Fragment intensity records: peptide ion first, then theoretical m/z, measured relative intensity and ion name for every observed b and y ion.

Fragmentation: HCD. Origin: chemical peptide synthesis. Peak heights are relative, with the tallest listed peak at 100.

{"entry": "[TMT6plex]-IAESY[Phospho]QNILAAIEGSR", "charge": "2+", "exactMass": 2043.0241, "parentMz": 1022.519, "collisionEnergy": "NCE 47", "peakList": [[175.119, 70, "y1"], [262.151, 8, "y2"], [319.172, 82, "y3"], [343.254, 100, "b1"], [414.291, 58, "b2"], [448.215, 16, "y4"], [543.334, 68, "b3"], [561.299, 12, "y5"], [630.366, 46, "b4"], [632.336, 19, "y6"], [703.373, 18, "y7"], [816.457, 12, "y8"], [873.396, 14, "b5"], [929.541, 5, "y9"], [1001.454, 11, "b6"], [1043.584, 5, "y10"], [1115.497, 23, "b7"], [1228.581, 3, "b8"]]}

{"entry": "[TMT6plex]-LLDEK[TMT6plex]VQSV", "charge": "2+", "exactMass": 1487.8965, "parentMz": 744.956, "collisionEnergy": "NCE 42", "peakList": [[118.086, 3, "y1"], [205.118, 4, "y2"], [333.177, 2, "y3"], [343.254, 100, "b1"], [456.338, 32, "b2"], [529.337, 35, "b5^2"], [571.365, 94, "b3"], [578.871, 17, "b6^2"], [642.900, 14, "b7^2"], [686.416, 5, "b8^2"], [700.408, 32, "b4"], [789.503, 10, "y5"], [918.546, 14, "y6"], [1033.573, 7, "y7"], [1057.666, 2, "b5"], [1146.657, 8, "y8"]]}

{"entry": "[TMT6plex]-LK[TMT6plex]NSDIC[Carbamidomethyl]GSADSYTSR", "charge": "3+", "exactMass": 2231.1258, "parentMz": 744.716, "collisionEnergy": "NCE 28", "peakList": [[175.119, 6, "y1"], [350.760, 3, "b2^2"], [407.781, 3, "b3^2"], [451.297, 6, "b4^2"], [508.811, 100, "b5^2"], [552.225, 3, "y10^2"], [565.353, 28, "b6^2"], [613.294, 41, "y5"], [645.368, 22, "b7^2"], [673.879, 9, "b8^2"], [717.395, 9, "b9^2"], [728.321, 6, "y6"], [752.913, 12, "b10^2"], [799.358, 6, "y7"], [810.427, 66, "b11^2"], [853.943, 6, "b12^2"], [886.390, 3, "y8"], [935.474, 3, "b13^2"], [943.412, 9, "y9"], [945.447, 6, "y15^2"], [1029.514, 6, "b15^2"], [1103.442, 9, "y10"], [1216.526, 12, "y11"]]}

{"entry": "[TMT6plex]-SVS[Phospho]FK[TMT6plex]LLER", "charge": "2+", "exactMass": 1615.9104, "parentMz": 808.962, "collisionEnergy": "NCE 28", "peakList": [[175.119, 100, "y1"], [304.162, 28, "y2"], [317.202, 36, "b1"], [416.271, 33, "b2"], [417.246, 29, "y3"], [517.832, 20, "y6^2"], [530.330, 31, "y4"], [583.269, 5, "b3"], [601.331, 13, "y7^2"], [721.907, 17, "b8^2"], [887.588, 17, "y5"], [1034.656, 52, "y6"], [1200.679, 7, "b6"], [1201.654, 6, "y7"], [1442.806, 13, "b8"]]}

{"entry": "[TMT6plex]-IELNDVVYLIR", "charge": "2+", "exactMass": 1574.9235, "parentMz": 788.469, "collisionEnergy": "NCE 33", "peakList": [[175.119, 80, "y1"], [288.203, 9, "y2"], [343.254, 67, "b1"], [401.287, 8, "y3"], [472.297, 54, "b2"], [564.350, 12, "y4"], [585.381, 16, "b3"], [663.419, 7, "y5"], [699.424, 32, "b4"], [762.487, 89, "y6"], [814.451, 100, "b5"], [877.514, 11, "y7"], [913.519, 38, "b6"], [991.557, 19, "y8"], [1012.588, 50, "b7"], [1104.641, 29, "y9"], [1175.651, 26, "b8"], [1233.684, 45, "y10"], [1288.735, 15, "b9"], [1401.819, 11, "b10"]]}

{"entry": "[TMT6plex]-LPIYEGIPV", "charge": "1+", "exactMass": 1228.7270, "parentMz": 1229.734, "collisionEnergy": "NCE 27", "peakList": [[328.223, 6, "y3"], [343.254, 58, "b1"], [385.245, 5, "y4"], [440.307, 6, "b2"], [514.287, 3, "y5"], [553.391, 44, "b3"], [677.350, 10, "y6"], [716.454, 39, "b4"], [845.497, 100, "b5"], [887.487, 84, "y8"], [902.518, 49, "b6"]]}

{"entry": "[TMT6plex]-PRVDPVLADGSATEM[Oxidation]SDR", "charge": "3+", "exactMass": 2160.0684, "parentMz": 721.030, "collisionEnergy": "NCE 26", "peakList": [[175.119, 5, "y1"], [349.213, 100, "b4^2"], [377.178, 1, "y3"], [447.274, 7, "b6^2"], [485.201, 2, "y9^2"], [503.816, 25, "b7^2"], [524.213, 2, "y4"], [539.335, 20, "b8^2"], [542.714, 1, "y10^2"], [578.233, 2, "y11^2"], [596.848, 36, "b9^2"], [625.359, 11, "b10^2"], [634.775, 2, "y12^2"], [653.256, 5, "y5"], [668.875, 12, "b11^2"], [697.419, 6, "b4"], [704.393, 12, "b12^2"], [732.835, 3, "y14^2"], [754.304, 10, "y6"], [754.917, 5, "b13^2"], [819.438, 4, "b14^2"], [825.341, 9, "y7"], [892.956, 3, "b15^2"], [893.541, 8, "b6"], [912.373, 6, "y8"], [969.394, 22, "y9"], [993.986, 7, "b17^2"], [1006.625, 5, "b7"], [1077.662, 2, "b8"], [1084.421, 14, "y10"], [1155.458, 14, "y11"], [1192.689, 2, "b9"], [1268.542, 4, "y12"], [1464.663, 34, "y14"]]}

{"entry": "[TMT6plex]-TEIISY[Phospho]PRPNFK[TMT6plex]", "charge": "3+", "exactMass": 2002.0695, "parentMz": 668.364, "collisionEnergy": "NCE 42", "peakList": [[331.218, 36, "b1"], [367.724, 15, "y4^2"], [376.276, 54, "y1"], [460.260, 100, "b2"], [494.301, 28, "y6^2"], [523.344, 32, "y2"], [573.345, 78, "b3"], [615.815, 6, "y7^2"], [635.326, 15, "b8^2"], [637.387, 24, "y3"], [659.331, 15, "y8^2"], [686.429, 43, "b4"], [715.873, 15, "y9^2"], [734.440, 90, "y4"], [740.874, 4, "b10^2"], [772.415, 14, "y10^2"], [773.461, 33, "b5"], [836.937, 4, "y11^2"], [987.594, 10, "y6"], [1016.490, 6, "b6"], [1317.655, 5, "y8"], [1430.740, 2, "y9"]]}

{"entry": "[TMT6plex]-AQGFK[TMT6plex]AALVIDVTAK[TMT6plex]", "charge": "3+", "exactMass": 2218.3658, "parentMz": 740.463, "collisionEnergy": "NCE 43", "peakList": [[301.207, 39, "b1"], [376.276, 100, "y1"], [429.266, 22, "b2"], [447.313, 30, "y2"], [486.287, 20, "b3"], [495.810, 29, "b5^2"], [531.329, 42, "b6^2"], [548.361, 25, "y3"], [566.848, 54, "b7^2"], [623.390, 35, "b8^2"], [633.356, 21, "b4"], [647.429, 21, "y4"], [672.924, 9, "b9^2"], [762.456, 18, "y5"], [786.979, 14, "b11^2"], [875.540, 13, "y6"], [990.614, 6, "b5"], [1061.651, 11, "b6"], [1132.688, 7, "b7"], [1245.772, 6, "b8"]]}

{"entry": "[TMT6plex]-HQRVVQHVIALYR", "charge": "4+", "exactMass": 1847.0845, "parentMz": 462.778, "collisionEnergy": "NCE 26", "peakList": [[175.119, 4, "y1"], [318.197, 2, "y5^2"], [326.198, 1, "b3^2"], [326.533, 1, "b6^3"], [338.182, 2, "y2"], [372.219, 32, "b7^3"], [405.242, 16, "b8^3"], [425.266, 2, "b5^2"], [436.261, 1, "y7^2"], [442.937, 5, "b9^3"], [451.266, 8, "y3"], [466.616, 3, "b10^3"], [489.296, 54, "b6^2"], [522.303, 40, "y4"], [557.825, 100, "b7^2"], [607.359, 11, "b8^2"], [635.388, 46, "y5"], [699.420, 1, "b10^2"], [734.456, 4, "y6"]]}

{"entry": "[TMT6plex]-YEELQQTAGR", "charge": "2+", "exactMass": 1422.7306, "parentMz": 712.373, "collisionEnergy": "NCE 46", "peakList": [[175.119, 42, "y1"], [232.140, 11, "y2"], [303.178, 14, "y3"], [393.234, 30, "b1"], [404.225, 10, "y4"], [522.276, 51, "b2"], [532.284, 5, "y5"], [651.319, 100, "b3"], [660.342, 5, "y6"], [764.403, 29, "b4"], [773.426, 10, "y7"], [892.461, 12, "b5"], [902.469, 5, "y8"], [1020.520, 1, "b6"], [1031.512, 3, "y9"]]}

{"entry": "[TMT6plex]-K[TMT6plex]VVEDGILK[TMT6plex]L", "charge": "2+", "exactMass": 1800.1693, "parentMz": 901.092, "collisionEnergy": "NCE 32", "peakList": [[489.360, 27, "y2"], [515.321, 4, "b5^2"], [587.428, 29, "b1"], [600.374, 5, "b7^2"], [602.444, 16, "y3"], [656.916, 3, "b8^2"], [686.497, 15, "b2"], [772.549, 78, "y5"], [785.565, 12, "b3"], [835.545, 100, "b9^2"], [887.576, 14, "y6"], [914.608, 13, "b4"], [1016.619, 11, "y7"], [1029.635, 68, "b5"], [1086.656, 4, "b6"], [1115.687, 11, "y8"], [1199.740, 12, "b7"], [1214.756, 15, "y9"], [1312.824, 13, "b8"]]}